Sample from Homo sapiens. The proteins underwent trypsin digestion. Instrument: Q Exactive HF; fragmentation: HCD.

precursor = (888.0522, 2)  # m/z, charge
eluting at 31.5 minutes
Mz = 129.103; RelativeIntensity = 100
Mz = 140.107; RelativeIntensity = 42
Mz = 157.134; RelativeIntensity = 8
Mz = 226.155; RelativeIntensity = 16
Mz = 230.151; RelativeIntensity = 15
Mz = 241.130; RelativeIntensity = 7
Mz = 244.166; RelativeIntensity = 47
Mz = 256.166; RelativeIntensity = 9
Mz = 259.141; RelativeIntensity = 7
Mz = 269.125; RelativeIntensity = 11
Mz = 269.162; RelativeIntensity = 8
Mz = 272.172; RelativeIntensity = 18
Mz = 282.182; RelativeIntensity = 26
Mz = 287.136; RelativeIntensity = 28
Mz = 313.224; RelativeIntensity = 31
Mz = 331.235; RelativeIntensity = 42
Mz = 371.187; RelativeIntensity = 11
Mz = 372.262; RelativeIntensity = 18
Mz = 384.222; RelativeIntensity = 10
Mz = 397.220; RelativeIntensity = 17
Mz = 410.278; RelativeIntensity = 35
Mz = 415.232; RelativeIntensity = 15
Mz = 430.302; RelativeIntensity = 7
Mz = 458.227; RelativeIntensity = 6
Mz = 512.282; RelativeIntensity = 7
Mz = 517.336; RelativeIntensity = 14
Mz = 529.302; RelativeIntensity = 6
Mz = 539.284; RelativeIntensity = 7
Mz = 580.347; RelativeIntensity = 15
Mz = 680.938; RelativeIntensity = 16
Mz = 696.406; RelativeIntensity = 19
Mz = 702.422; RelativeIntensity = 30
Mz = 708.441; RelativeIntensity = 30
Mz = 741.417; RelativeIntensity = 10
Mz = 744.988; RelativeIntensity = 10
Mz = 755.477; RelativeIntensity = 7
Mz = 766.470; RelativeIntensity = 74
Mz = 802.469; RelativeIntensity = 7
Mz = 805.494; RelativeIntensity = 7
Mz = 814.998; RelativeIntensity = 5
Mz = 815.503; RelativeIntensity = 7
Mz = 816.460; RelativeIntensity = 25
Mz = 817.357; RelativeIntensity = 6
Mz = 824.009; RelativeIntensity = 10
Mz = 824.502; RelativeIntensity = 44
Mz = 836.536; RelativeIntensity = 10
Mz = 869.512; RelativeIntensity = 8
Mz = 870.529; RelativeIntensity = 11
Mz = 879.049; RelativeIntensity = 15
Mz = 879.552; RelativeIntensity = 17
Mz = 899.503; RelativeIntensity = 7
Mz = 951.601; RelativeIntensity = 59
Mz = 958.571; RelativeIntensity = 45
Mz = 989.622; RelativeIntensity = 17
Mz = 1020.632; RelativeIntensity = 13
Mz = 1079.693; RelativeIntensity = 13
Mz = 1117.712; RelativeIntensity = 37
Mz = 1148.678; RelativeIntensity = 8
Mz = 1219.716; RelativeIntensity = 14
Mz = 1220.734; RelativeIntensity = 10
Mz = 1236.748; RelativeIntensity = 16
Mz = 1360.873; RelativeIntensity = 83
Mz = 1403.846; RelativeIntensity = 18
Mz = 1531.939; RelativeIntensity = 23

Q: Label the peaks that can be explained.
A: 129.10 (y1-H2O); 226.16 (y2-H2O); 230.15 (internal TK); 244.17 (y2); 256.17 (internal AK(+56.03)); 259.14 (a4); 269.13 (b4-H2O); 282.18 (internal PK(+56.03)); 287.14 (b4); 313.22 (internal K(+56.03)K); 372.26 (y3); 397.22 (b5-H2O); 410.28 (internal KPK(+56.03)); 415.23 (b5); 512.28 (b6); 580.35 (internal PVGAAK(+56.03)); 680.94 (y12 2+); 696.41 (b7); 702.42 (b14 2+); 744.99 (y13 2+); 755.48 (y7); 766.47 (b15 2+); 815.00 (b16 2+); 815.50 (y15-NH3 2+); 824.50 (b8); 879.05 (precursor-H2O 2+); 879.55 (precursor-H2O 2+ iso1); 951.60 (y9); 1020.63 (b10); 1079.69 (y10); 1148.68 (b12); 1219.72 (b13); 1360.87 (y12); 1403.85 (b14); 1531.94 (b15)

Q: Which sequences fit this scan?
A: AGGTKPK(+56.03)KPVGAAK(+56.03)KPK - 90%

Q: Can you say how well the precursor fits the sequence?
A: Using the theoretical m/z of 888.0487, one obtains an error of +3.9 ppm.